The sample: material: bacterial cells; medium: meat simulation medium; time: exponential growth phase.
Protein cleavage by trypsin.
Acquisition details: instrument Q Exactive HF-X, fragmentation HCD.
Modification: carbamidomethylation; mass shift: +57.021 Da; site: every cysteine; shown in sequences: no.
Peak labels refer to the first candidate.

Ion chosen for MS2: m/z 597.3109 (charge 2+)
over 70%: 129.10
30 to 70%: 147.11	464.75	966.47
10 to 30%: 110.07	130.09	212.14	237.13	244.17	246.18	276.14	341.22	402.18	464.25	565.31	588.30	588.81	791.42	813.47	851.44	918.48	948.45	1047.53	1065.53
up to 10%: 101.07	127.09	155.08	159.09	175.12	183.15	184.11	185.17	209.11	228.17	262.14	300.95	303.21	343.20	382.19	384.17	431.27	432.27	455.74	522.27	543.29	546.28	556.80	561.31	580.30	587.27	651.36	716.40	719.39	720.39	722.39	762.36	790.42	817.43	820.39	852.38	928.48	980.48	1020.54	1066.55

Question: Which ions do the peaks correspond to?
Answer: 147.11 (y_1 +K) | 246.18 (y_2 +V) | 432.27 (y_3 +W) | 561.31 (y_4 +E) | 817.43 (y_6 +QQ) | 918.48 (y_7 +T) | 276.14 (b_2 +M(ox)K) | 762.36 (b_6) | 129.10 (y_1-H2O) | 130.09 (y_1-NH3) | 228.17 (y_2-H2O) | 212.14 (b_2-CH4SO) | 565.31 (p-CH4SO++) | 588.30 (p-H2O++) | 101.07 (Imm-Q) | 159.09 (Imm-W)

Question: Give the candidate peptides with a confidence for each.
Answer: {"M(ox)KTQQEWVK": "confident, 99%"}
Likely interfering peptide: TYHATYNPPK/2 at m/z 596.30, with 244.17 (y_2) | 341.22 (y_3) | 402.18 (b_3) | 719.39 (y_6) | 790.42 (y_7)